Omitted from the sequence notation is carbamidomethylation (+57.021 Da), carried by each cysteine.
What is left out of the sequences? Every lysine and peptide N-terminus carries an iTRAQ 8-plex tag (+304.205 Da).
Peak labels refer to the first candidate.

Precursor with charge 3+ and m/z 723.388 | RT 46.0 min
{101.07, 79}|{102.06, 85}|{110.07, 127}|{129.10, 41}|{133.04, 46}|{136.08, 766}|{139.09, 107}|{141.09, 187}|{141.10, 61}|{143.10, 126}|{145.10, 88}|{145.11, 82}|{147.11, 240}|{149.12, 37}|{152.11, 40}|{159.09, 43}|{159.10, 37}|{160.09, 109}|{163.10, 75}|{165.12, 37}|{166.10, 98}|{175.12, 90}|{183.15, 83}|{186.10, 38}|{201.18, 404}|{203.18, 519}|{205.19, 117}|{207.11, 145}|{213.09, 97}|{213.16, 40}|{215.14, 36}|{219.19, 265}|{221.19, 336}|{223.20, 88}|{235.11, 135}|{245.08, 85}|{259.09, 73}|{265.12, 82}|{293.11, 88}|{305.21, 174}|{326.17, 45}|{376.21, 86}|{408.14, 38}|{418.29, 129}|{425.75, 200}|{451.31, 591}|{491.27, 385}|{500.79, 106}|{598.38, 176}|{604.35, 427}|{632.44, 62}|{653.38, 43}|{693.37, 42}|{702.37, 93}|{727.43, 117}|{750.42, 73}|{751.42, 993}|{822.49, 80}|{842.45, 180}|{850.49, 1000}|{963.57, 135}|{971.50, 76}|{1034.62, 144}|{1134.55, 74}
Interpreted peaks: 451.31 -> y1 +K | 598.38 -> y2 +F | 727.43 -> y3 +E | 842.45 -> y4 +D | 971.50 -> y5 +E | 1134.55 -> y6 +Y | 491.27 -> b2 +AD | 604.35 -> b3 +L | 751.42 -> b4 +F | 850.49 -> b5 +V | 963.57 -> b6 +I | 1034.62 -> b7 +A | 207.11 -> int AY-CO | 213.16 -> int VI | 235.11 -> int AY | 245.08 -> int ED | 265.12 -> int YE-CO | 293.11 -> int YE | 408.14 -> int YED | 102.06 -> Imm-E | 136.08 -> Imm-Y | 305.21 -> tag ion
Best hit: ADLFVIAYEDEFK [very high]
Modified residues: only the fixed ones; Chemical formula: C88[13C]14H154N20[15N]2O29; Theoretical neutral mass: 2167.1662 Da; Explained intensity: 55%; Bonds covered: 11 of 12; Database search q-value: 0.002; Protein match: Membrane protein of uknown function UCP014873 (MAE_59180, B0JJ32)

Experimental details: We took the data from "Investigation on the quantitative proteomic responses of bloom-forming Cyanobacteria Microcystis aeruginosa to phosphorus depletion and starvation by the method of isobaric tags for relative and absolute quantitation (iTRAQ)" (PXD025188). Sample origin: Microcystis aeruginosa. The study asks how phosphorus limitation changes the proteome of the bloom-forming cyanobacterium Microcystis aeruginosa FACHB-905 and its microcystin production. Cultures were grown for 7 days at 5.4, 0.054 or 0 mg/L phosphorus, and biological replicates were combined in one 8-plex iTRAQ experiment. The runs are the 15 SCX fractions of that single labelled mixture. Conditions of this sample: strain: FACHB-905; material: cells; medium: BG-11 with varied phosphorus; time: 7 days; mixed conditions: phosphorus 5.4 mg/L (2 replicates), 0.054 mg/L (3 replicates), 0 mg/L (3 replicates); fraction: SCX fraction 9. Proteins were proteolysed with trypsin. Instrument and fragmentation method: Q Exactive HF, HCD.